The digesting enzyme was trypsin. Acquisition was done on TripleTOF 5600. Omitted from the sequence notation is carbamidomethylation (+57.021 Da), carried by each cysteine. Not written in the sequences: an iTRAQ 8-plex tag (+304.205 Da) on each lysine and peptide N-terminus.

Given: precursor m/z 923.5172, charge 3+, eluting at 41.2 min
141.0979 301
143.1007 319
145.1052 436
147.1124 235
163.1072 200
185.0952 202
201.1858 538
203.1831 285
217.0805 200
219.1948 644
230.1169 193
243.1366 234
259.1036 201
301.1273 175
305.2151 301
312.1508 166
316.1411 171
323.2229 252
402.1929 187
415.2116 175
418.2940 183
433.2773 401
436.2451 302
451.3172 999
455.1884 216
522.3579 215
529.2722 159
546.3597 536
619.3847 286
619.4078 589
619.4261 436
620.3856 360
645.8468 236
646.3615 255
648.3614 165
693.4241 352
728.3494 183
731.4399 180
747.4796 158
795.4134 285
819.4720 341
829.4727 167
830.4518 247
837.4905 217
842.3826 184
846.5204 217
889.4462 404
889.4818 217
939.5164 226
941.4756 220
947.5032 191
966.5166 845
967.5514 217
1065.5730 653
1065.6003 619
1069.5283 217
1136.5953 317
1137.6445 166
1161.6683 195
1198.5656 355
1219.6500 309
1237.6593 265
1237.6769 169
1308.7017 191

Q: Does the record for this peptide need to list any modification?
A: No, nothing to report.

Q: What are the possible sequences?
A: QLFGSEVATAGELSEVVQPAK [99%]

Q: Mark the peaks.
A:
* 451.3172 = y(1)
* 522.3579 = y(2)
* 619.4078 = y(3)
* 747.4796 = y(4)
* 846.5204 = y(5)
* 1161.6683 = y(8)
* 433.2773 = b(1)
* 546.3597 = b(2)
* 693.4241 = b(3)
* 837.4905 = b(5)
* 966.5166 = b(6)
* 1065.6003 = b(7)
* 1237.6769 = b(9)
* 1308.7017 = b(10)
* 819.4720 = b(5)-18
* 1219.6500 = b(9)-18
* 305.2151 = cleaved tag

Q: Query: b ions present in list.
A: b1, b2, b3, b5, b6, b7, b9 and b10.

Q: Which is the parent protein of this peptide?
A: PX domain-containing protein (Ahy_B07g088085, A0A444YDM6), residues 263 to 283 (shared; other genes: 1).

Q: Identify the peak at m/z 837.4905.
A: That's b(5) at m/z 837.4905, in other words the first 5 residues (QLFGS), charge 1+.

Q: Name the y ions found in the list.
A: y1, y2, y3, y4, y5 and y8.